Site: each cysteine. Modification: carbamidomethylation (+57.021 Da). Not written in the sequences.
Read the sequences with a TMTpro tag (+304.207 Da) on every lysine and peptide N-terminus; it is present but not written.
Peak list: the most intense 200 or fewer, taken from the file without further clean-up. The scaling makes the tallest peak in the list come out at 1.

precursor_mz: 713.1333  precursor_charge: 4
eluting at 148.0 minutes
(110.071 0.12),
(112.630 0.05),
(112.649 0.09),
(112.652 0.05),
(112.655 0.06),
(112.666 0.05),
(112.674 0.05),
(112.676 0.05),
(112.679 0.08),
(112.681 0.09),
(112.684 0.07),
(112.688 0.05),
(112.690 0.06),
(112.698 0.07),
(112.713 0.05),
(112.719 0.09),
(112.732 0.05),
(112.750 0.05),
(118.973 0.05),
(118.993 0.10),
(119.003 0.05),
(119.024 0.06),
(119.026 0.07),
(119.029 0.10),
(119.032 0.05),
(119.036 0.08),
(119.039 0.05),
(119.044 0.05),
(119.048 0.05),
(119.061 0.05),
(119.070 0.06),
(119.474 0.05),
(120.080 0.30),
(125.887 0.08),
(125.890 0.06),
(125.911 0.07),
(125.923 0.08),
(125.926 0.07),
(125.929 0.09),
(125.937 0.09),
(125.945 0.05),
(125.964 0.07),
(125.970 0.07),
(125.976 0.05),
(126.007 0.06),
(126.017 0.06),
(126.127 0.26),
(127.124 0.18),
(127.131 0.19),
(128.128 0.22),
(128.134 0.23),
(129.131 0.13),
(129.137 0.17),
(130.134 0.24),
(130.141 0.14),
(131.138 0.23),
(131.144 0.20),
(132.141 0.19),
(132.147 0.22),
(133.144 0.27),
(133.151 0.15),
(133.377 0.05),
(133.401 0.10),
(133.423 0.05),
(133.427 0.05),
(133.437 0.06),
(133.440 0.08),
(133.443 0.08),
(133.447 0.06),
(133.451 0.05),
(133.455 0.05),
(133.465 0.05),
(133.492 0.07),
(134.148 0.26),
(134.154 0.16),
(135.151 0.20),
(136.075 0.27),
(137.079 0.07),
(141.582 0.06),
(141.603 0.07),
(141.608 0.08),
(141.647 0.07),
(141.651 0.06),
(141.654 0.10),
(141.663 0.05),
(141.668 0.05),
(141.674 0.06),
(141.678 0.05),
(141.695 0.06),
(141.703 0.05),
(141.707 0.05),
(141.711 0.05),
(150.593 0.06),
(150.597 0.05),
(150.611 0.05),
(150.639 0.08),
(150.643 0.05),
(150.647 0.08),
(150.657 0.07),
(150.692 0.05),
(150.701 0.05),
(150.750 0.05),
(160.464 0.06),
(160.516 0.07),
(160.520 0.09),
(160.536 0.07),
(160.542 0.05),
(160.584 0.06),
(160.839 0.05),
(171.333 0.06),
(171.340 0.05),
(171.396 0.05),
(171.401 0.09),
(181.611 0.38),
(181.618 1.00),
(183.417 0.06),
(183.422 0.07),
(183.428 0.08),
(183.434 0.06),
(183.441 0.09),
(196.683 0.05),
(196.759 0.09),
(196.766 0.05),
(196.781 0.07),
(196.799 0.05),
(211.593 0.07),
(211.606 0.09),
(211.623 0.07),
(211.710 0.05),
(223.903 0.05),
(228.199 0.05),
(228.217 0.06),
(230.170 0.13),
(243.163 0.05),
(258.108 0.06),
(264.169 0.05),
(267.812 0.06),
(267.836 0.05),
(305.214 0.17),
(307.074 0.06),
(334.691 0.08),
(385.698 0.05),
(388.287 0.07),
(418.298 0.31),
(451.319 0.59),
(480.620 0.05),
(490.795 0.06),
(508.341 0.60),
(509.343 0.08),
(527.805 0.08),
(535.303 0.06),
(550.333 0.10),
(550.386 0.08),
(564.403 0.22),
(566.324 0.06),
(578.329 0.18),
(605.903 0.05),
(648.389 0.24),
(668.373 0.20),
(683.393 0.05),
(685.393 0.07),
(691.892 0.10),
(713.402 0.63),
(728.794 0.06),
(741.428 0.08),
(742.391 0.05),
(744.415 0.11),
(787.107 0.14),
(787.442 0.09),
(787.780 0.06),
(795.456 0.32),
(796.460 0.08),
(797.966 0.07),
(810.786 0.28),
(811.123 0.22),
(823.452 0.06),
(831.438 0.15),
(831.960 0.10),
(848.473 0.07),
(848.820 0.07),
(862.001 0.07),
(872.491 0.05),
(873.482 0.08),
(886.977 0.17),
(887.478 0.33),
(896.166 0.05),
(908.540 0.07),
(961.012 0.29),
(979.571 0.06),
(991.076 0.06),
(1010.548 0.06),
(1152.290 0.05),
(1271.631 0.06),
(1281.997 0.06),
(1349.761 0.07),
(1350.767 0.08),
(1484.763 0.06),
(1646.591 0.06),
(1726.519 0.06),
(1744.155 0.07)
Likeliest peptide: TELFIAAEGIHTGQFVYCGK
How sure: confident
Modifications: only the fixed ones
Chemical formula: C118[13C]14H203N27[15N]4O36S
Precursor error: -1.3 ppm
Explained intensity: 37%
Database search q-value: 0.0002
Observed mass: 2848.504 Da
Residues the ladder does not order: T1-E2, A7-I10, H11-Q14, F15-V16
Peak annotations: 451.32 [y1], 508.34 [y2], 668.37 [y3], 334.69 [y3++], 831.44 [y4], 535.30 [b2], 648.39 [b3], 795.46 [b4], 908.54 [b5], 979.57 [b6], 1349.76 [b10], 886.98 [b14++], 258.11 [internal-AEG], 110.07 [immonium H], 120.08 [immonium F], 136.08 [immonium Y], 305.21 [tag ion], 126.13 [reporter ion], 127.12 [reporter ion], 127.13 [reporter ion], 128.13 [reporter ion], 128.13 [reporter ion], 129.13 [reporter ion], 129.14 [reporter ion], 130.13 [reporter ion], 130.14 [reporter ion], 131.14 [reporter ion], 131.14 [reporter ion], 132.14 [reporter ion], 132.15 [reporter ion], 133.14 [reporter ion], 133.15 [reporter ion], 134.15 [reporter ion], 134.15 [reporter ion], 135.15 [reporter ion], 137.08 [immonium Y iso1], 509.34 [y2 iso1], 796.46 [b4 iso1], 887.48 [b14++ iso1], 1350.77 [b10 iso1]

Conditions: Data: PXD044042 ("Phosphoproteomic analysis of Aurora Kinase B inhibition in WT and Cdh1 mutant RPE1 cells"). The sample was sourced from Homo sapiens. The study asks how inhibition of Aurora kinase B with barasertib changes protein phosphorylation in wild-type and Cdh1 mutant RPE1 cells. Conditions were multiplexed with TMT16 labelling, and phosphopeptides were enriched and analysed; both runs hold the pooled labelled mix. Sample details: strain: RPE1; material: cells; tmt mix: wild type and Cdh1 mutant, barasertib and untreated. Digestion protease: trypsin. Instrument = Orbitrap Eclipse; fragmentation = HCD.